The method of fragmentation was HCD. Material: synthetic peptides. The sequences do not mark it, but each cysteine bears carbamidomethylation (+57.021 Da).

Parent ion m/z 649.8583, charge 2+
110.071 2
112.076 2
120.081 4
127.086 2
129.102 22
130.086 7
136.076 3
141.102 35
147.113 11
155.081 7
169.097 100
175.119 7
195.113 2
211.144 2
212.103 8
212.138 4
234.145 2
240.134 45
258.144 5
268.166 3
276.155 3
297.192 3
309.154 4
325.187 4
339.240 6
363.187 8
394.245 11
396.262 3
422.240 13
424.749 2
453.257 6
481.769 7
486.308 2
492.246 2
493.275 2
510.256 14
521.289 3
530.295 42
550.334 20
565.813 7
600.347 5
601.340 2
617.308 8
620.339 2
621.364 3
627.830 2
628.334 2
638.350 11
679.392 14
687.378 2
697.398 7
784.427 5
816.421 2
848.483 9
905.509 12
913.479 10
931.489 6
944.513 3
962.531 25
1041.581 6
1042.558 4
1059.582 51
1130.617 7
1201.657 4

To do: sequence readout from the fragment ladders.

The precursor appears at m/z 649.8583 with charge 2+; its neutral mass is 1297.702 Da.

y series, C-terminal residue first, counted from water plus a proton (19.018):
y1 147.113: +128.095 = K
y2 276.155: +129.042 = E
y3 363.187: +87.032 = S
y4 510.256: +147.069 = F
y5 638.350: +128.094 = K
y7 848.483: +210.133 = possibly L/I + P
y8 905.509: +57.026 = G
y9 962.531: +57.022 = G
y10 1059.582: +97.051 = P
y11 1130.617: +71.035 = A
y12 1201.657: +71.040 = A
Whole peptide (MH+) minus the last y ion: 97.05 = P

b series (read from the N-terminus; start 1.007, a proton):
b2 169.097: +168.090 = possibly A + P
b3 240.134: +71.037 = A

These steps get as far as PAAPGG[210.133 Da]KFSEK, leaving the gaps open.

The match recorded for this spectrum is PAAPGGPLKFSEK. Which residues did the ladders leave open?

- PL: calculated 210.137, observed 210.133
The peptide's calculated mass is 1297.703 Da.

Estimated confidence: very high, 99%
Ions assigned: 169.097 b(2), 1059.582 y(10), 240.134 b(3), 530.295 y(10)++, 141.102 a(2), 962.531 y(9), 129.102 y(1)-H2O, 550.334 internal-PGGPLK, 510.256 y(4), 422.240 internal-PGGPL, 905.509 y(8), 638.350 y(5), 147.113 y(1), 848.483 y(7), 363.187 y(3), 212.103 internal-PGG, 130.086 y(1)-NH3, 481.769 y(9)++, 155.081 internal-PG, 565.813 y(11)++, 1130.617 y(11), 1041.581 y(10)-H2O, 453.257 y(8)++, 339.240 internal-PLK, 258.144 y(2)-H2O, 120.081 imm(F), 325.187 internal-GGPL, 309.154 internal-PGGP, 1042.558 y(10)-NH3, 1201.657 y(12), 212.138 a(3), 521.289 y(10)-H2O++, 276.155 y(2), 268.166 internal-GPL, 396.262 internal-GPLK, 944.513 y(9)-H2O, 127.086 internal-PG-CO, 492.246 y(4)-H2O, 211.144 internal-PL, 424.749 y(7)++, 620.339 y(5)-H2O, 486.308 internal-PLKF